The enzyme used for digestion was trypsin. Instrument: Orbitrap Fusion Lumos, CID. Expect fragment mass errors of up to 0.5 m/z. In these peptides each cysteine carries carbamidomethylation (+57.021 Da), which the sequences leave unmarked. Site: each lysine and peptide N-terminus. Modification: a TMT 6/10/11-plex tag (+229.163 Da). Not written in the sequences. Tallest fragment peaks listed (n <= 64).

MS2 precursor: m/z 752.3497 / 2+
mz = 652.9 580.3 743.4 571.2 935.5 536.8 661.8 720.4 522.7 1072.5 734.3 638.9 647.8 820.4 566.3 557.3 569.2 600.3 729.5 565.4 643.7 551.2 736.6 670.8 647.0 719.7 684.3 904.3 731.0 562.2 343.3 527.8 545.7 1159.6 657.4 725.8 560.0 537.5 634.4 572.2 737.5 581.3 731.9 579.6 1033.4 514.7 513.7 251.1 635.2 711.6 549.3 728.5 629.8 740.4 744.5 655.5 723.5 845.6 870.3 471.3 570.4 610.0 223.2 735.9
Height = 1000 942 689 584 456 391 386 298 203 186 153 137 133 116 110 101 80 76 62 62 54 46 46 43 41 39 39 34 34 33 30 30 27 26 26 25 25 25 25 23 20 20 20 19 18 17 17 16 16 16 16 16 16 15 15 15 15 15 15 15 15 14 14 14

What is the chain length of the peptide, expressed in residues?
Length: 10 residues.

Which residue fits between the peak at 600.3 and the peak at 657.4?
The observed gap, 57.1, agrees with the residue mass of glycine (G), 57.0.

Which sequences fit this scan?
LQEGYDHSYY, firm, 99%

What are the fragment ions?
343.3 = b1, 536.8 = b7 2+, 551.2 = y4-H2O, 569.2 = y4, 580.3 = b8 2+, 600.3 = b3, 657.4 = b4, 661.8 = b9 2+, 684.3 = y5, 743.4 = precursor-H2O 2+, 820.4 = b5, 904.3 = y7, 935.5 = b6, 1072.5 = b7, 1159.6 = b8

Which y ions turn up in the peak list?
y4, y5 and y7.